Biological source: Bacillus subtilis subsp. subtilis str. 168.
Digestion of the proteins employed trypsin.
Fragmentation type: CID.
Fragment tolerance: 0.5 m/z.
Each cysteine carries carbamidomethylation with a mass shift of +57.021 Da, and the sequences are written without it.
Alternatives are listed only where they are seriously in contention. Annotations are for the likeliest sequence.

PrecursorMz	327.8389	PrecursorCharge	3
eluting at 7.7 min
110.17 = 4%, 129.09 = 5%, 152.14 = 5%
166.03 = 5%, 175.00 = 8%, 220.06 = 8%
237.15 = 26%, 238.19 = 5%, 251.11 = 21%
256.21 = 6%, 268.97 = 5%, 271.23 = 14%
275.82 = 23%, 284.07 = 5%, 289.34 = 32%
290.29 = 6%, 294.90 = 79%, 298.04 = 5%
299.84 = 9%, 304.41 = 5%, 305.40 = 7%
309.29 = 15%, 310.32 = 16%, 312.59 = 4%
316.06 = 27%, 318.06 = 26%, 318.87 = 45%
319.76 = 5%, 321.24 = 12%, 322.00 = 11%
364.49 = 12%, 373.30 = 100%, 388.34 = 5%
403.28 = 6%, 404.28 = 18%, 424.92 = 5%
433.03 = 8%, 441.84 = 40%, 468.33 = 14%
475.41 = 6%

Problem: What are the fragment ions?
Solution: [(175.00, "y1 +R"), (271.23, "y4 2+ +HQT"), (299.84, "y5 2+ +G"), (373.30, "y6 2+ +F"), (441.84, "y7 2+ +H"), (294.90, "y7 3+"), (237.15, "b2 +VH"), (404.28, "y3 or b7 2+"), (110.17, "immonium H")]

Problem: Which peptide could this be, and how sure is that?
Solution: VHFGHQTR - 0.99

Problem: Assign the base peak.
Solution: The signal at m/z 373.30 corresponds to y6 2+, namely the last 6 residues (FGHQTR), charge 2+.

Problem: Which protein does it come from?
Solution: Small ribosomal subunit protein uS2 (rpsB, P21464), residues 14 to 21.

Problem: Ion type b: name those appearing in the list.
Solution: b2.

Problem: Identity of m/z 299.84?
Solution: The peak at m/z 299.84 comes from y5 2+, that is, the last 5 residues (GHQTR), charge 2+.